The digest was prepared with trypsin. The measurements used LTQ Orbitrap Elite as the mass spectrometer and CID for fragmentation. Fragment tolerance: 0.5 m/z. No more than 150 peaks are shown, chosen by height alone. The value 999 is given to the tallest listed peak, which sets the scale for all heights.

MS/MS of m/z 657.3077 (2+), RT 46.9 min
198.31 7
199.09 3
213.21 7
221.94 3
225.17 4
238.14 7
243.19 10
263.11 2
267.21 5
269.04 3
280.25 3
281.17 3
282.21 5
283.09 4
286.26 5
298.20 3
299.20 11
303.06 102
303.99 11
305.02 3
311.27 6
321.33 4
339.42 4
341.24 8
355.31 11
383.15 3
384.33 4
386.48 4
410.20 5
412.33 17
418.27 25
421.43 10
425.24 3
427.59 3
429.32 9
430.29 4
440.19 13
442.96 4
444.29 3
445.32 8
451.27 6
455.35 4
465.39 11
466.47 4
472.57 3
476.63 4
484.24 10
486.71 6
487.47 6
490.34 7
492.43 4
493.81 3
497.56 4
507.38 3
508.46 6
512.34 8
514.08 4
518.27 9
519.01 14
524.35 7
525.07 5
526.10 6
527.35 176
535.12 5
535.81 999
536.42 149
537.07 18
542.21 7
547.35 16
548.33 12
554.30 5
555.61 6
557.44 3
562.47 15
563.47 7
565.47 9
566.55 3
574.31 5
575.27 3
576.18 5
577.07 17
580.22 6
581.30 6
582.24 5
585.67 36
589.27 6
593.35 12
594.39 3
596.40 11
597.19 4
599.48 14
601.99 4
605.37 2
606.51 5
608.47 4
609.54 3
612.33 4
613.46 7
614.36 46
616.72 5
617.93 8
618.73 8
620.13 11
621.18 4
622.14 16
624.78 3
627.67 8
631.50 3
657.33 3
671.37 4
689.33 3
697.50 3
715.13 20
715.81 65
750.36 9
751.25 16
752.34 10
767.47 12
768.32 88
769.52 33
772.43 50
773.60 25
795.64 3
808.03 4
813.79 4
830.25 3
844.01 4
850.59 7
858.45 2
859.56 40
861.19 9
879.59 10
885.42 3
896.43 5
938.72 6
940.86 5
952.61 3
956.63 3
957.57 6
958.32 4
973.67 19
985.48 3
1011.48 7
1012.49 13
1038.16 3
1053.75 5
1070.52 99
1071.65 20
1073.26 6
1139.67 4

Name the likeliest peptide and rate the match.
SGVPNSGPAEDQR
Assignment confidence: almost certain, 99%
Alternative assignments: n/a

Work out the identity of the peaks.
303.06 y2, 418.27 y3, 772.43 y7, 859.56 y8, 1070.52 y10, 535.81 y10^2+, 585.67 y11^2+, 773.60 y7 iso1, 1071.65 y10 iso1

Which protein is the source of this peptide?
PB1 domain-containing protein (TRAES_3BF052000020CFD_c1, A0A077RVJ6, Triticum aestivum), residues 227 to 239; it is shared, with other genes numbering 3.